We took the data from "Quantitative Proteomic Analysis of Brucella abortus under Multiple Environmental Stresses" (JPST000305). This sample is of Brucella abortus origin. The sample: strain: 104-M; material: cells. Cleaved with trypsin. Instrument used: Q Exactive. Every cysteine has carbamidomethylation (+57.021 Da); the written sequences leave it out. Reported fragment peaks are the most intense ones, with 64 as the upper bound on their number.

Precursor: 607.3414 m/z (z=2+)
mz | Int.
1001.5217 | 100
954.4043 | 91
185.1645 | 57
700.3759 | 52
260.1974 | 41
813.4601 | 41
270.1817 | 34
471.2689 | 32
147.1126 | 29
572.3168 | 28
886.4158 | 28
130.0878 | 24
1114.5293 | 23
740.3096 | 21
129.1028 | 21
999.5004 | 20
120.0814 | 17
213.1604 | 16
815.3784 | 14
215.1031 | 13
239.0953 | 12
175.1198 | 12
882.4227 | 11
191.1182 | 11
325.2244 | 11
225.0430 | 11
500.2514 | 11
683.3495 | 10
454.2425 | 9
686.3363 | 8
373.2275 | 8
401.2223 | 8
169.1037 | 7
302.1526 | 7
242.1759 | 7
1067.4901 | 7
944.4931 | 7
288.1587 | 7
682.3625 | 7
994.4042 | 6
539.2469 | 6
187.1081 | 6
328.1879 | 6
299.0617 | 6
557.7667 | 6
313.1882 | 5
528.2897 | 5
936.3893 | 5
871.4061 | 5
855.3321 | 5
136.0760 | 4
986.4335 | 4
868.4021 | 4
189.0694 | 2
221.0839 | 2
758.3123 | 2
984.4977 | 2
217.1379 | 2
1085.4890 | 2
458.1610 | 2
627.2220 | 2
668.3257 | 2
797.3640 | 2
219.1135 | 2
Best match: LVGMIQTPAQR
ID confidence: 99%
Mods: none
Formula: C52H92N16O15S
Theoretical neutral mass: 1212.6649 Da
Matched intensity: 44%
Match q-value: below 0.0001
Protein: Large ribosomal subunit protein uL10 (rplJ, P41107)
Position in protein: 136-146
Taxon: Brucella abortus
Precursor neutral mass: 1212.668 Da
Fragment ions: y9 1001.5217, a2 185.1645, y6 700.3759, y7 813.4601, b3 270.1817, y4 471.2689, y5 572.3168, b2 213.1604, y1 175.1198, y6-17 683.3495, y4-17 454.2425, a4 373.2275, b4 401.2223, int(GMI) 302.1526, y8 944.4931, y6-18 682.3625, int(GM) 189.0694, y9-17 984.4977